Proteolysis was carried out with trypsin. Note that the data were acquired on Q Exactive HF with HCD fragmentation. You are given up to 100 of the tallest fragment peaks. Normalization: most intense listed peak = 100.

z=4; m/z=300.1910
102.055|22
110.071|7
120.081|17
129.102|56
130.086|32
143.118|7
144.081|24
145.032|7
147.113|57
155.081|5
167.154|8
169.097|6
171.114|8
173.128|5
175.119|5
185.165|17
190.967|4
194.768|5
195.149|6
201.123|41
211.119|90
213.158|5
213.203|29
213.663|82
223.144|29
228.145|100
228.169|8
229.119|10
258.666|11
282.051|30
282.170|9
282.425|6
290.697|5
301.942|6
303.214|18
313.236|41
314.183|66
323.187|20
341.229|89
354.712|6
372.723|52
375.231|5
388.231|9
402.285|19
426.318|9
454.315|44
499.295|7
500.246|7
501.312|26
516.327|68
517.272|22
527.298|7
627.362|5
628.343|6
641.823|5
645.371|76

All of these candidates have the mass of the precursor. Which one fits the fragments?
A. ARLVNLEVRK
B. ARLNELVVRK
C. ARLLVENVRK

Option C, ARLLVENVRK. Matched b and y fragment ions: 5 for A, 5 for B and 11 for C.

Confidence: 99%
Assigned peaks:
ion	m/z
y1	147.11
y2	303.21
y3	402.29
y4	516.33
y4²⁺	258.67
y5	645.37
y5²⁺	323.19
y6²⁺	372.72
b2	228.15
b3	341.23
b4	454.32
y1-H2O	129.10
y1-NH3	130.09
y4-NH3	499.30
y5-H2O	627.36
y5-NH3	628.34
y5-H2O²⁺	314.18
b2-NH3	211.12
a3	313.24
a4	426.32
internal LV-CO	185.17
internal VE-CO	201.12
internal LV	213.16
internal VE	229.12
E immonium	102.06